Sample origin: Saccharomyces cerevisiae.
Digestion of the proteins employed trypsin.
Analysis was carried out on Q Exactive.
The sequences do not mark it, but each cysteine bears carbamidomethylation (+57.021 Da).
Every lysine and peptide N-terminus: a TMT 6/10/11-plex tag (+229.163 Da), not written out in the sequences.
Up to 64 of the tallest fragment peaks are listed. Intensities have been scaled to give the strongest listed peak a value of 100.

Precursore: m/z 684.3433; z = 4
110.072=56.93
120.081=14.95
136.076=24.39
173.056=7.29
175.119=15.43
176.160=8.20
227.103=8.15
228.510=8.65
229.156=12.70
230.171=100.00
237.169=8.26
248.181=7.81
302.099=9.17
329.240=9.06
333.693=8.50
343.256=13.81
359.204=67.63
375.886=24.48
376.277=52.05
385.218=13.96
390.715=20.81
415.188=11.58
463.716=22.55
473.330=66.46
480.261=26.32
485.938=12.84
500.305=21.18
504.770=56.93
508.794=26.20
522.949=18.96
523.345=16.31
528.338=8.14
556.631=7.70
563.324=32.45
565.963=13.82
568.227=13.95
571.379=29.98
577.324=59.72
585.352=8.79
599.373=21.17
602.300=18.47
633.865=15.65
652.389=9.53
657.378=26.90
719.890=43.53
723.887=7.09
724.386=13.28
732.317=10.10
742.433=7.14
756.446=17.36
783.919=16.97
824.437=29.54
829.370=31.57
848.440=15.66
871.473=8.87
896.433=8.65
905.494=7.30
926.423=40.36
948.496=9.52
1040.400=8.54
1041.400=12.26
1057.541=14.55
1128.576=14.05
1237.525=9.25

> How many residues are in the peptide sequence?
Residues: 20.

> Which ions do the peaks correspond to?
y1+ +R at 175.119, y3+ +PS at 359.204, y6+ +EED at 732.317, y7+ +P at 829.370, y7++ at 415.188, y8+ +P at 926.423, y8++ at 463.716, b3+ +EQD at 602.300, b5++ +KG at 508.794, b6++ +H at 577.324, b6+++ at 385.218, b7++ +I at 633.865, b9++ +GD at 719.890, b9+++ at 480.261, b10++ +Q at 783.919, b10+++ at 522.949, b11++ +E at 848.440, b11+++ at 565.963, int. PPEED at 568.227, immonium H at 110.072, tag ion at 230.171

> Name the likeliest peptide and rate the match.
EQDKGHIGDQELPPEEDPSR
Certainty: almost certain, 99%
Other contenders: none close